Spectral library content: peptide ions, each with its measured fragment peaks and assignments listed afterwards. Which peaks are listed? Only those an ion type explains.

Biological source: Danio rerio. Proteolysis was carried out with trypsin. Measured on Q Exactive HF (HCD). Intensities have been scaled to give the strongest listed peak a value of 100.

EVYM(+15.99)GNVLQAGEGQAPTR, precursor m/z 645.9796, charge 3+
175.119, 15 = y1
187.072, 20 = GE internal
200.104, 7 = QA internal
201.124, 15 = a2
242.150, 16 = LQ internal
258.108, 6 = AGE internal
311.107, 5 = YM(+15.99) internal
319.108, 6 = M(+15.99)GN internal
356.193, 8 = y3-NH3
373.221, 38 = y3
374.171, 12 = b3-H2O
444.255, 36 = y4
482.172, 10 = YM(+15.99)GN internal
498.750, 20 = y10-H2O(2+)
521.207, 7 = b4-H2O
572.316, 15 = y5
629.338, 87 = y6
692.281, 13 = b6-H2O
693.255, 6 = b6-NH3
710.287, 10 = b6
758.376, 26 = y7
781.352, 7 = a7
791.335, 41 = b7-H2O
809.346, 59 = b7
815.399, 100 = y8
886.436, 88 = y9
905.408, 11 = b8-NH3
922.427, 9 = b8
997.474, 17 = y10-NH3
1014.494, 43 = y10
Est. probability: 0.99